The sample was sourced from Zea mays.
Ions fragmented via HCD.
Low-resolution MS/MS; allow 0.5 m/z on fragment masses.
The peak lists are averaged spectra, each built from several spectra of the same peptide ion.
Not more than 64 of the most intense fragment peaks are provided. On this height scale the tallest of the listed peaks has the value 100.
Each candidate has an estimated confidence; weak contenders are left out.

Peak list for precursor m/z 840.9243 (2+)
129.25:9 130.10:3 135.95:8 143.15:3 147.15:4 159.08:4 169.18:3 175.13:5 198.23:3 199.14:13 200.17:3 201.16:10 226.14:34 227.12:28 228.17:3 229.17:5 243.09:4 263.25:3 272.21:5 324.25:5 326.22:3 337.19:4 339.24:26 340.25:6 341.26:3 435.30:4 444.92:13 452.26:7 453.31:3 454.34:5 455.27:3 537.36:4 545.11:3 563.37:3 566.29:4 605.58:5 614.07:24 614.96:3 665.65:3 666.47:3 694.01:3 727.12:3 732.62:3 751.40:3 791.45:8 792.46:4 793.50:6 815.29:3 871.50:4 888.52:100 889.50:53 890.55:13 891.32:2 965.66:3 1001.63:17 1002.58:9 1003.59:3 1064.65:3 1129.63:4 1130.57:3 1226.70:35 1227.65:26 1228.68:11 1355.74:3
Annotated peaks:
888.52 y7
889.50 y7 isotope
1226.70 y10
1227.65 y10 isotope
614.07 y10++
1001.63 y8
444.92 y7++
890.55 b8
201.16 a2
1002.58 y8 isotope
791.45 y6
793.50 b7
272.21 y2
229.17 b2
175.13 y1
792.46 y6 isotope
1129.63 y9
871.50 y7-NH3
435.30 y3
1355.74 y11
326.22 b3
727.12 y12++
563.37 y4
1130.57 y9 isotope
455.27 b4
Best match: DLPEPQLPPMQYPR (0.99)
Mods: none
Molecular formula: C76H117N19O22S
Calculated mass: 1679.8341 Da
Cleavages seen: 11 of 13
Order taken from the database: D1-L2, P9-M10